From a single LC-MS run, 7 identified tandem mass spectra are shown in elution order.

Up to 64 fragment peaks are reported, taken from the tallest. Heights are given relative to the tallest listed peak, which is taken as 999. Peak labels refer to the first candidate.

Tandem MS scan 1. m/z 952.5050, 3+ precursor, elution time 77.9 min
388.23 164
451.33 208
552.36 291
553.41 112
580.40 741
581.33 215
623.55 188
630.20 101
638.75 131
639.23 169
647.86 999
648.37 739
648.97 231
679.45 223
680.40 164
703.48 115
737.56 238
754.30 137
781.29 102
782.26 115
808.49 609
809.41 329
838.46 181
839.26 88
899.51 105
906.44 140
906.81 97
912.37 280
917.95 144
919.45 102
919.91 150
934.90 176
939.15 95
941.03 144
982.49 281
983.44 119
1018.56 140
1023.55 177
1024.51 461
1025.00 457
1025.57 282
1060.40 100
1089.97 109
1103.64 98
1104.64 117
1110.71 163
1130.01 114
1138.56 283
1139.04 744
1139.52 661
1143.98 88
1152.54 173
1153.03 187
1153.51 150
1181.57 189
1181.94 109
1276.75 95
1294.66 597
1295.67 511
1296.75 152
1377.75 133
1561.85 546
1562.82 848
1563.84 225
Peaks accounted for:
y1 451.33
y2 552.36
y2 isotope 553.41
b2 580.40
b2 isotope 581.33
y3 623.55
y10²⁺ 647.86
b3 679.45
y4 737.56
b11²⁺ 781.29
b4 808.49
b4 isotope 809.41
y5 838.46
y15²⁺ 919.91
b6 1018.56
y7 1023.55
y17²⁺ 1024.51
y8 1110.71
y19²⁺ 1139.04
b19²⁺ 1153.03
y10 1294.66
y10 isotope 1295.67
b11 1561.85
Candidate: FK(tmtpro)VEPLDDQGQPSSGQTNATK(tmtpro)
Match confidence: very strong
Intensity explained: 50%; Order not fixed by the main ion series: F1-K2, P5-L6, D7-Q11, P12-S13, G15-Q16

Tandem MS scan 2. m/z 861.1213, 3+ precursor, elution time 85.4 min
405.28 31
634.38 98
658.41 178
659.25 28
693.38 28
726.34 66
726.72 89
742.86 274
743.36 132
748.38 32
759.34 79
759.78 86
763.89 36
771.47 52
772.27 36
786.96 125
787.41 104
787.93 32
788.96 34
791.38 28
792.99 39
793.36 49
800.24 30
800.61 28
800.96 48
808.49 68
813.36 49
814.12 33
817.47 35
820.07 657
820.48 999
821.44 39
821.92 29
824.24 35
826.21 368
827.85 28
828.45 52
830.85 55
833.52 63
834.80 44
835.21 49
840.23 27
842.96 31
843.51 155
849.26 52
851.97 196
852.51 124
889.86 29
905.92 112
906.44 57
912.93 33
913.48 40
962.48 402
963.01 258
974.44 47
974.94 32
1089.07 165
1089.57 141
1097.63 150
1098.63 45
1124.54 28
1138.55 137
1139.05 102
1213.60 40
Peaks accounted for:
y4 405.28
b3 634.38
y7 658.41
y7 isotope 659.25
b10²⁺ 742.86
y8 771.47
b11²⁺ 791.38
b13²⁺ 905.92
b14²⁺ 962.48
y11 1097.63
y11 isotope 1098.63
b18²⁺ 1138.55
Candidate: (tmtpro)-TIDPHEC(cam)LDVPTQLPGVVTVS
Match confidence: strong
Intensity explained: 23%; Order not fixed by the main ion series: T1-D3, P4-V10, T12-Q13, P15-V17, T19-S21

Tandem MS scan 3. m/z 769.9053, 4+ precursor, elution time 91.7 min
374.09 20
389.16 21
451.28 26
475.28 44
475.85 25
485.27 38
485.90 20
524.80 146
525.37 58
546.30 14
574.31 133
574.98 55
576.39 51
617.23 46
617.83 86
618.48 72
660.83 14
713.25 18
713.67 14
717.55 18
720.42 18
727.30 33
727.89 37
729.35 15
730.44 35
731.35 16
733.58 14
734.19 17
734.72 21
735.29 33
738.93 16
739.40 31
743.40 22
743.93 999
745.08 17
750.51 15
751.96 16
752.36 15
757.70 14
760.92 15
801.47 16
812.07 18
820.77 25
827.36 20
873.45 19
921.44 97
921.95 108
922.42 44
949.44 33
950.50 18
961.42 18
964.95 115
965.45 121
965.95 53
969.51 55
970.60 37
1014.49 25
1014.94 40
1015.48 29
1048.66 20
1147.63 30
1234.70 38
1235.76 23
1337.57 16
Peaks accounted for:
y9²⁺ 485.27
b7²⁺ 524.80
b8²⁺ 574.31
b3 576.39
y5 617.23
b9²⁺ 617.83
y14²⁺ 727.30
y6 730.44
y6 isotope 731.35
y17²⁺ 921.95
b6 949.44
b6 isotope 950.50
y18²⁺ 965.45
y9 969.51
y9 isotope 970.60
y19²⁺ 1014.49
b7 1048.66
b8 1147.63
b9 1234.70
b9 isotope 1235.76
Candidate: (tmtpro)-TVAPFEVVSPYQPSGDQPAAIAELER with an M+1 precursor
Match confidence: strong
Intensity explained: 33%; Order not fixed by the main ion series: T1-A3, P4-E6, P10-Q12, P13-Q17, P18-A20, A22-R26

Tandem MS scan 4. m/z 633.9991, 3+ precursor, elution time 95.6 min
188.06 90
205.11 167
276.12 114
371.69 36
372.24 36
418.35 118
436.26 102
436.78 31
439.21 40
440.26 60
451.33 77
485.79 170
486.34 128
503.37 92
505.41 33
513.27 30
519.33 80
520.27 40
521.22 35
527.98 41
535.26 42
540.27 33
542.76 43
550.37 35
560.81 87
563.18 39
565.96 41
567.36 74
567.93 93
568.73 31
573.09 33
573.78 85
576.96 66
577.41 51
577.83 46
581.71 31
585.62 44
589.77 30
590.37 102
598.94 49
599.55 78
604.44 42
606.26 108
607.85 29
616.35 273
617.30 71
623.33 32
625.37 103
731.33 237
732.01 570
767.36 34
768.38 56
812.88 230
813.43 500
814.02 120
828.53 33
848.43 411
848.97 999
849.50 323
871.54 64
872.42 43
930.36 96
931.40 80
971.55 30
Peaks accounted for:
y1 205.11
y2 276.12
b6²⁺ 436.26
y3 439.21
b7²⁺ 485.79
b2 503.37
b8²⁺ 567.36
b11²⁺ 731.33
y6 767.36
b12²⁺ 813.43
b13²⁺ 848.43
b6 871.54
b6 isotope 872.42
y7 930.36
Candidate: (tmtpro)-VVPAAEVYEQAYAW
Match confidence: strong
Intensity explained: 30%; Order not fixed by the main ion series: V1-V2, P3-E6, E9-A11

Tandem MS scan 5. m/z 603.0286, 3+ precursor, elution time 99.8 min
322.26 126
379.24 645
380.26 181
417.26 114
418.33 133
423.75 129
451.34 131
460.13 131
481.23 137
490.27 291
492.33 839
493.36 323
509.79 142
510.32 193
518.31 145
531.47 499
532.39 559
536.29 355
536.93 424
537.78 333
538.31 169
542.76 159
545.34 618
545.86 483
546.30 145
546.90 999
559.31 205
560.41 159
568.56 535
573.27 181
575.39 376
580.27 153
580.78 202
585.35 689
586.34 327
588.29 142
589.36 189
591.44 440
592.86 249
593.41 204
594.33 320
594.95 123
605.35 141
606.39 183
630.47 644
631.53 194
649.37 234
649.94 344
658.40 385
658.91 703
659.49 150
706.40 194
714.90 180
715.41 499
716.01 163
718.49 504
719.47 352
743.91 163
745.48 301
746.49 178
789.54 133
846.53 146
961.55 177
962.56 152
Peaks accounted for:
y2 322.26
y3 379.24
y3 isotope 380.26
b1 418.33
y4 492.33
y4 isotope 493.36
b7²⁺ 509.79
b2 531.47
b8-H2O²⁺ 536.29
b8²⁺ 545.34
y11²⁺ 589.36
b9-H2O²⁺ 592.86
y5 605.35
b3 630.47
b3 isotope 631.53
b10-H2O²⁺ 649.37
b10²⁺ 658.40
b11²⁺ 715.41
y6 718.49
b4 745.48
b4 isotope 746.49
y7 789.54
y8 or b5 846.53
y9 or b6 961.55
Candidate: (tmtpro)-IIVDTDGALILGFR
Match confidence: very strong
Intensity explained: 41%; Order not fixed by the main ion series: T5-G7, F13-R14

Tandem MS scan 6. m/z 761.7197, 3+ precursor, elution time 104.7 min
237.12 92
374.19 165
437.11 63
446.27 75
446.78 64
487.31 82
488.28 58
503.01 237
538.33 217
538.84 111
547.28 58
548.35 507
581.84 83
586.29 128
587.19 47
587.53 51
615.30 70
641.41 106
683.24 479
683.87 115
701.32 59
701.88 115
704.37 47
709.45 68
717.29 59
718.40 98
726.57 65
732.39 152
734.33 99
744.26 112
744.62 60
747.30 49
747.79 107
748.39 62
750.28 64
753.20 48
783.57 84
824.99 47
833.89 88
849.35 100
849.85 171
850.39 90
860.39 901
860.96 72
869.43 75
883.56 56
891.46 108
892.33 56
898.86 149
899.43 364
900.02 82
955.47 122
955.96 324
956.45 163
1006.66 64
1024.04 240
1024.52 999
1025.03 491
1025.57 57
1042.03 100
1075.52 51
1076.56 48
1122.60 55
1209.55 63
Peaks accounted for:
y2 237.12
y3 374.19
y4 487.31
b8²⁺ 538.33
b9²⁺ 581.84
y5 586.29
y5 isotope 587.19
b11²⁺ 683.24
b14²⁺ 849.85
b6 891.46
b6 isotope 892.33
b15²⁺ 899.43
b16²⁺ 955.96
y9 1006.66
b17²⁺ 1024.52
b8 1075.52
Candidate: (tmtpro)-DAAETVLASDSFDAVLHFA
Match confidence: strong
Intensity explained: 37%; Order not fixed by the main ion series: D1-V6, L7-A8, F12-A14, F18-A19

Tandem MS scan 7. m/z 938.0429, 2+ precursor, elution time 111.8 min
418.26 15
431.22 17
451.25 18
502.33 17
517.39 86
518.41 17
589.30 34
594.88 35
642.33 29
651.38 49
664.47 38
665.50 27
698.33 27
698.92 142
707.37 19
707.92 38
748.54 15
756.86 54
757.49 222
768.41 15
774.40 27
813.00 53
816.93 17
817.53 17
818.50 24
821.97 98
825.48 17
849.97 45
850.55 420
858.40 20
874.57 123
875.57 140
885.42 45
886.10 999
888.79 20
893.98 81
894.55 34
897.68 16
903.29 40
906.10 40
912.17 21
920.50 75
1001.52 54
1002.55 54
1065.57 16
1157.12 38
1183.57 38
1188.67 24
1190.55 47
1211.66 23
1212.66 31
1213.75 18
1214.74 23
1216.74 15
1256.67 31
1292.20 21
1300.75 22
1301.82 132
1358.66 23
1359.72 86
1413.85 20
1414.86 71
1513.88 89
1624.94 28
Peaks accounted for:
b2 517.39
b2 isotope 518.41
b3 664.47
y8-H2O 757.49
b5 874.57
y10 1001.52
y12 1211.66
b9 1300.75
y13 1358.66
b10 1413.85
Candidate: (tmtpro)-LVFPIPELSIVEGAS
Match confidence: very strong
Intensity explained: 15%; Order not fixed by the main ion series: L1-V2, P4-I5, P6-S9, V11-S15

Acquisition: The sample was prepared from Streptomyces formicae. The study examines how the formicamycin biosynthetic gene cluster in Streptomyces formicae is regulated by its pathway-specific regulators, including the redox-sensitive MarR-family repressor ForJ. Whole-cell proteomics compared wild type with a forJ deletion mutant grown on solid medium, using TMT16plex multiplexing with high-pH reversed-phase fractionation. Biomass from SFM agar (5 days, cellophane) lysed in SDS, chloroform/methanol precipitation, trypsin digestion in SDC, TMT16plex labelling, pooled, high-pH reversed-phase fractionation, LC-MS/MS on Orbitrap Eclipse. The proteins were cleaved with trypsin. For these measurements the instrument was Orbitrap Eclipse and fragmentation was done by CID. Fragments were measured at unit resolution, so match them within 0.5 m/z.